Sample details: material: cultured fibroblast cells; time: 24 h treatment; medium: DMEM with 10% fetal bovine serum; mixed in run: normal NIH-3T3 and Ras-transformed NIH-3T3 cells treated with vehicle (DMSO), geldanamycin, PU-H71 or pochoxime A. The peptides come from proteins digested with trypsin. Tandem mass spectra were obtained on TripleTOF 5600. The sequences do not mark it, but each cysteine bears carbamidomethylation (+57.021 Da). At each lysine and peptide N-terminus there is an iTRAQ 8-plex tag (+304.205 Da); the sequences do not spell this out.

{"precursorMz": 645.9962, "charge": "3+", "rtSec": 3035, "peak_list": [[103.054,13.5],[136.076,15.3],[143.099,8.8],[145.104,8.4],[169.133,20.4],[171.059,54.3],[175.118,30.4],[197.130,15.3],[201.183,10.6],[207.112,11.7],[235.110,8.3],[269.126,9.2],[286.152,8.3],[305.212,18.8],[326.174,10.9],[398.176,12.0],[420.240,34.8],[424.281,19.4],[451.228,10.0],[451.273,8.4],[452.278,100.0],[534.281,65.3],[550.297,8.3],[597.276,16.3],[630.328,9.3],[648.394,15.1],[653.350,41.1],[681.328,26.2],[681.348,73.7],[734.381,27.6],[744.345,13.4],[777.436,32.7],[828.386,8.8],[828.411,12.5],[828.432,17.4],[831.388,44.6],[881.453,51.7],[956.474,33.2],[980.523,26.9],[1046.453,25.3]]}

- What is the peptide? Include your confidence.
  - DNFFQVFSPVFER | 0.99

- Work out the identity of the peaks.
  175.118 [y1]; 451.228 [y3]; 550.297 [y4]; 734.381 [y6]; 881.453 [y7]; 980.523 [y8]; 420.240 [b1]; 534.281 [b2]; 681.348 [b3]; 828.411 [b4]; 956.474 [b5]; 286.152 [y2-H2O]; 630.328 [y5-NH3]; 653.350 [a3]; 169.133 [internal PV-CO]; 197.130 [internal PV]; 305.212 [whole tag]

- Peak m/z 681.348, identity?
  Assignment for m/z 681.348: b3, i.e. the first 3 residues (DNF), charge 1+.

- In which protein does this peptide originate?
  DnaJ homolog subfamily C member 2 (Dnajc2, P54103), residues 176 to 188.

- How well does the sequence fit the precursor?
  The expected m/z is 646.0017, making the error -8.6 ppm.

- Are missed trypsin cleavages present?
  Missed cleavages: none.